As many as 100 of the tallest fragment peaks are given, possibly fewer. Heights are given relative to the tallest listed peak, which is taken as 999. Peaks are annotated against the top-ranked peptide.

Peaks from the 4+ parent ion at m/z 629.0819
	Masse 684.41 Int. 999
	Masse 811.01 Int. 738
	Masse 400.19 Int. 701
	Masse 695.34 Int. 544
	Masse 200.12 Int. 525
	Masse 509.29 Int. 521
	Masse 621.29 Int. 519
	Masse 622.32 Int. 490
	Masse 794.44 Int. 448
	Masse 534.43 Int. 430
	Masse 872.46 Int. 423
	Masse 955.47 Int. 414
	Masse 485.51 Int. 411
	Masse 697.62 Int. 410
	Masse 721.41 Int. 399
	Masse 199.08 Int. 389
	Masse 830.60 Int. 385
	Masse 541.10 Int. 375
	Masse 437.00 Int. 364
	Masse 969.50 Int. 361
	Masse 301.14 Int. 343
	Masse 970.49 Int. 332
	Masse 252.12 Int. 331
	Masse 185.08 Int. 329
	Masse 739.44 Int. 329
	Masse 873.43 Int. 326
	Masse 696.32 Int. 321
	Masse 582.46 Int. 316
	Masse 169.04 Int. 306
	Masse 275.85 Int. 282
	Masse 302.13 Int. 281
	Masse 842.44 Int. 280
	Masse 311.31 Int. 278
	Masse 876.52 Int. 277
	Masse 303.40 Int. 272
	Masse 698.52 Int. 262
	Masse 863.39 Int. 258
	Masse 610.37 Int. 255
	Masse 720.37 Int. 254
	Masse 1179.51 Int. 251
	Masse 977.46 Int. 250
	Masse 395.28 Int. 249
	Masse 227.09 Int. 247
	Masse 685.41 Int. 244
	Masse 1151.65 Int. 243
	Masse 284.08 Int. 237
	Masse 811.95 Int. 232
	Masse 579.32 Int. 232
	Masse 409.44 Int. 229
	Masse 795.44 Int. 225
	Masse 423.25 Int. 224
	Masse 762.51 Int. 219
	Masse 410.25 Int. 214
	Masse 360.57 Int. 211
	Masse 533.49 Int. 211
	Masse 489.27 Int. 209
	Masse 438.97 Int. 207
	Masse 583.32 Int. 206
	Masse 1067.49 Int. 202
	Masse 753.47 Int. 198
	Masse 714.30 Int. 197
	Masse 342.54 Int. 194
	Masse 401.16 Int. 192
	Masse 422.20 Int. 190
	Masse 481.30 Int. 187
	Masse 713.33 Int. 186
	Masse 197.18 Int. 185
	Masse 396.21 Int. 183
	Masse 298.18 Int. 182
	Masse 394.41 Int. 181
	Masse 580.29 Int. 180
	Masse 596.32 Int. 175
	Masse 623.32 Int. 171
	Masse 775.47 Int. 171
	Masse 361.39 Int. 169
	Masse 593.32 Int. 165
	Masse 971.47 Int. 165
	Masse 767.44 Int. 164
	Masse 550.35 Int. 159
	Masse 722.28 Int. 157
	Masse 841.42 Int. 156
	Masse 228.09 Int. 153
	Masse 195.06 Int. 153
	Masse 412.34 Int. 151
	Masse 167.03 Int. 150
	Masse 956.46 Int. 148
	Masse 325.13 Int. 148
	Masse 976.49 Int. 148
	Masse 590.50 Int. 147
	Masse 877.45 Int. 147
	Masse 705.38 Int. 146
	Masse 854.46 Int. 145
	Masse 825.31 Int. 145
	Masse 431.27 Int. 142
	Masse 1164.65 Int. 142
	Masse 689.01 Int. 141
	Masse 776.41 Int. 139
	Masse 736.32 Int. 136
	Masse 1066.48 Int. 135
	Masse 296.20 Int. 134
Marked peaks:
y1	185.08
y2	298.18
b2	301.14
b3	400.19
b3 M+1	401.16
y8++	489.27
y15+++	541.10
y5-NH3	593.32
b5	596.32
y5	610.37
b6	695.34
b6 M+1	696.32
y13++	697.62
y6	739.44
y14++	762.51
b7	794.44
b7 M+1	795.44
y15++	811.01
y7	876.52
y7 M+1	877.45
y8	977.46
y10	1179.51
Ranking: {"YHVPVVVVPEGSASDTHEQAILR[Label:13C(6)15N(4)]": 0.99}
Mods: a heavy SILAC label on R23; Calculated monoisotopic mass: 2512.2950 Da; Mass error: +1.4 ppm; Matched intensity: 27%; Cleavages seen: 15 of 22; Residues whose order the peaks leave open: Y1-H2, P4-V5, G11-A13, S14-D15, Q19-I21

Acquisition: The analysed material came from Homo sapiens. Mass spectrometer used: Orbitrap Fusion. Expect fragment mass errors of up to 0.5 m/z.